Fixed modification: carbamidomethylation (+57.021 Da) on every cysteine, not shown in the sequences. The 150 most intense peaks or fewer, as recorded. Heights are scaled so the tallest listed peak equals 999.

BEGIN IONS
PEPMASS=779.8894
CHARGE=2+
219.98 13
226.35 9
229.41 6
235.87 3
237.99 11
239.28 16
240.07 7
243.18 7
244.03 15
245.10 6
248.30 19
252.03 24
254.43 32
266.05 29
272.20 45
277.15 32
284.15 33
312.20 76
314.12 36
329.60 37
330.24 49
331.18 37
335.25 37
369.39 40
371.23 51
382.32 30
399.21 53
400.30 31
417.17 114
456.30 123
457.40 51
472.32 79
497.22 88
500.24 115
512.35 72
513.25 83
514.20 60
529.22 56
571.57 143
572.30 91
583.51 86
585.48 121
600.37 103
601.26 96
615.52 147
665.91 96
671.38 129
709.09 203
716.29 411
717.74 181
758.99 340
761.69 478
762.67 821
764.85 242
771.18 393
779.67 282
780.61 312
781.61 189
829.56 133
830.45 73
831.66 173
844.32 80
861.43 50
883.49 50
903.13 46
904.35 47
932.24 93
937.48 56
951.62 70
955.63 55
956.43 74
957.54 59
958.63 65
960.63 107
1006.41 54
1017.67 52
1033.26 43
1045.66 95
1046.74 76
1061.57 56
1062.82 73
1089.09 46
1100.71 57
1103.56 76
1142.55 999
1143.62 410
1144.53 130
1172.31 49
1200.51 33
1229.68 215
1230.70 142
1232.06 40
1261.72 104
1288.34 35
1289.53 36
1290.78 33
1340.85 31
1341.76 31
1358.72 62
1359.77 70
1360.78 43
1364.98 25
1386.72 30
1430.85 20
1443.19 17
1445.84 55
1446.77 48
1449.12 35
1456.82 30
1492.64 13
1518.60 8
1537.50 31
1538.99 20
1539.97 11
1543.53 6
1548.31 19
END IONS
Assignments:
  369.39 y3
  456.30 y4
  585.48 y5
  716.29 y6
  829.56 y7
  958.63 y8
  1045.66 y9
  1142.55 y10
  1229.68 y11
  615.52 y11++
  1358.72 y12
  1445.84 y13
  330.24 b3
  417.17 b4
  1103.56 b10
  312.20 b3-H2O
  399.21 b4-H2O
  956.43 b9-H2O
  1386.72 b13-H2O
  771.18 parent-H2O++
  457.40 y4 isotope
  830.45 y7 isotope
  1046.74 y9 isotope
  1143.62 y10 isotope
  1230.70 y11 isotope
  1446.77 y13 isotope
Assignment: ISESPSEIMESLTK[Label:13C(6)15N(2)] [near certain]
Modifications: a heavy SILAC label on K14
Molecular formula: C59[13C]6H111N13[15N]2O26S
Precursor mass error: -2.9 ppm
Bond coverage: 11 of 13
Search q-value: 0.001
Protein: E3 ubiquitin-protein ligase HUWE1 (HUWE1, Q7Z6Z7)
Residues: 232-245
Organism: Homo sapiens
Order not fixed by the main ion series: L12-K14

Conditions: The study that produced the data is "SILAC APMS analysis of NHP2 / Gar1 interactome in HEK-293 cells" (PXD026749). The sample was taken from Homo sapiens. Affinity purification coupled to triple SILAC quantification was used to map the interactomes of the box H/ACA RNP core proteins NHP2 and GAR1 in human cells, to identify assembly intermediates and associated factors. GFP-tagged baits were induced for 3 h in stable cell lines, and GFP-Trap immunoprecipitates from differently labelled control and bait cells were pooled and analysed together. Sample conditions: strain: HEK293 Flp-In T-REx; material: GFP-Trap immunoprecipitate from whole-cell extract; treatment: doxycycline induction of GFP-tagged bait; time: 3 h induction; extract: SDS-PAGE gel slices, in-gel trypsin digest; mixed silac conditions: parental control cells (light), GFP-NHP2 (medium), GFP-GAR1 (heavy). Protein cleavage by trypsin. MS used: LTQ Orbitrap Elite. MS2 resolution: low (0.5 m/z tolerance).